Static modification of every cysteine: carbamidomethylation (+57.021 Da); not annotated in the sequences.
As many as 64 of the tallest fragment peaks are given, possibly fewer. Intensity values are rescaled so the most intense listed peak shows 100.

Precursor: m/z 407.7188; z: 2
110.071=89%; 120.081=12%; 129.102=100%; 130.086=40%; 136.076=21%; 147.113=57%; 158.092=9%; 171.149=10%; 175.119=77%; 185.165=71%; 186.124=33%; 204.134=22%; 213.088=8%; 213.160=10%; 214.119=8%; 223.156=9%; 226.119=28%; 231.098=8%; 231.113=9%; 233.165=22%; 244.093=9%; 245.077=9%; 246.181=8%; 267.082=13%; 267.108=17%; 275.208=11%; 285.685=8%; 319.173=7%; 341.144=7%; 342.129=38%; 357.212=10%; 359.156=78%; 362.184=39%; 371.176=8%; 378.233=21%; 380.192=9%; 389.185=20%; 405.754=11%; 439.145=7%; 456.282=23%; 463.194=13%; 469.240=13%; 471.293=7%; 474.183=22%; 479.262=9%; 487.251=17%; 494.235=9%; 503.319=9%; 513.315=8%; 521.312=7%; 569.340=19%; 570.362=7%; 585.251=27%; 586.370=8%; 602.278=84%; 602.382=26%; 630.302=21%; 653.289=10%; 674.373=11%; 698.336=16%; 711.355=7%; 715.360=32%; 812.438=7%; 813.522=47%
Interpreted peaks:
  359.156 y3
  474.183 y4
  602.278 y5
  715.360 y6
  213.160 b2
  456.282 b4
  244.093 y2-H2O
  245.077 y2-NH3
  341.144 y3-H2O
  342.129 y3-NH3
  585.251 y5-NH3
  698.336 y6-NH3
  185.165 a2
  357.212 internal IKD
  469.240 internal KDPQ
Potential peptides:
1. VIKDPQD (confidence 95%)
PTMs: none
Elemental formula: C35H59N9O13
Theoretical neutral mass: 813.4232 Da
Matched intensity: 31%
Measured neutral mass: 813.423 Da

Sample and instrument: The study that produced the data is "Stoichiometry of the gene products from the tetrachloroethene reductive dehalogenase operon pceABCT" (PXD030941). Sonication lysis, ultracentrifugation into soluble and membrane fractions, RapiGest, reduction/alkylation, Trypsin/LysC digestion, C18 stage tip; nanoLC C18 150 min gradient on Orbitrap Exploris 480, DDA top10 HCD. Enzyme used for proteolysis: trypsin. For these measurements the instrument was Orbitrap Exploris 480.